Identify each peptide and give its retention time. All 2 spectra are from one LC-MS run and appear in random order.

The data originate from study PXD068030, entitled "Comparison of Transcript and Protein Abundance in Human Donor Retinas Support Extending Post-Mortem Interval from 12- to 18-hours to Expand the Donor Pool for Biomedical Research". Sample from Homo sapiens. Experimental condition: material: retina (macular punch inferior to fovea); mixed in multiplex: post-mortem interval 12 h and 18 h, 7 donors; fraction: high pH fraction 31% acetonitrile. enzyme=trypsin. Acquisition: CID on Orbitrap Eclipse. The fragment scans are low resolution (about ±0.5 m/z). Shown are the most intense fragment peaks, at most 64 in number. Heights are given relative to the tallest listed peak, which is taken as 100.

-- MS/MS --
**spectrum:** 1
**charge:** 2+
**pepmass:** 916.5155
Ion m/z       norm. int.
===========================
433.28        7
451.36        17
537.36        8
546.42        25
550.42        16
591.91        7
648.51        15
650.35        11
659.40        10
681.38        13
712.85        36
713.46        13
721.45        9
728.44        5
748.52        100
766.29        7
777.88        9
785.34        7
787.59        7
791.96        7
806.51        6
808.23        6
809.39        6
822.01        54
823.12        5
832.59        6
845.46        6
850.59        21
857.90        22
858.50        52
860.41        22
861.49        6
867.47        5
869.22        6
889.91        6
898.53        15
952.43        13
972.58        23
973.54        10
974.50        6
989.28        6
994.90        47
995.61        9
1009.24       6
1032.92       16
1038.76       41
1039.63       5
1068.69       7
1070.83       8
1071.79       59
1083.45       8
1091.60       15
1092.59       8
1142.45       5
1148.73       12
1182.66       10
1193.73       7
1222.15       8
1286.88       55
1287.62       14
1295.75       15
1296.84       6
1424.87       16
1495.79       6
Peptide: [+304.2071]-QLLQANPILEAFGN [high, 90%]; else [+304.2071]-QIIQANPLLEAFGN [very low, 10%]
Leucine and isoleucine cannot be told apart here.
Fragment ions for the leading candidate: 433.28: b1 | 537.36: y5 | 546.42: b2 | 650.35: y6 | 659.40: b3 | 787.59: b4 | 858.50: b5 | 860.41: y8 | 861.49: y8 M+1 | 972.58: b6 | 973.54: b6 M+1 | 1182.66: b8 | 1286.88: y12 | 1295.75: b9 | 1296.84: b9 M+1 | 1424.87: b10 | 1495.79: b11
RT (min): 105.0

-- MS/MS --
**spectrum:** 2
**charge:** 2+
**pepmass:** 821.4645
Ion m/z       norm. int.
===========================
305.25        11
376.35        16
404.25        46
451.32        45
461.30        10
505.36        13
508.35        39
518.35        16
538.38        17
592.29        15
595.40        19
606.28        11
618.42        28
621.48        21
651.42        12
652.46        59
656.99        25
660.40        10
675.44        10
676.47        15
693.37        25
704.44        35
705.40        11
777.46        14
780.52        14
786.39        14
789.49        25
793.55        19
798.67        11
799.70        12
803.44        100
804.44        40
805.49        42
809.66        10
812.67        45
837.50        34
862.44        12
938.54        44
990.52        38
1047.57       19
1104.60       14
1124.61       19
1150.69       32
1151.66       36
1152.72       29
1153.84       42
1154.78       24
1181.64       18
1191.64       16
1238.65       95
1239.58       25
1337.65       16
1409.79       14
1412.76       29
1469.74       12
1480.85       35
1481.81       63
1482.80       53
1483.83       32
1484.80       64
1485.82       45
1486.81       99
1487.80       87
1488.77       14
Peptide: [+304.2071]-VGGWTGQGGSK[+304.2071] [very high, 99%]
Fragment ions: 376.35: a1 | 404.25: b1 | 451.32: y1 | 461.30: b2 | 518.35: b3 | 538.38: y2 | 595.40: y3 | 652.46: y4 | 676.47: a4 | 704.44: b4 | 705.40: b4 M+1 | 777.46: a5 | 780.52: y5 | 805.49: b5 | 812.67: p-18^2 | 837.50: y6 | 862.44: b6 | 938.54: y7 | 990.52: b7 | 1047.57: b8 | 1104.60: b9 | 1124.61: y8 | 1181.64: y9 | 1191.64: b10 | 1238.65: y10 | 1239.58: y10 M+1
RT (min): 45.0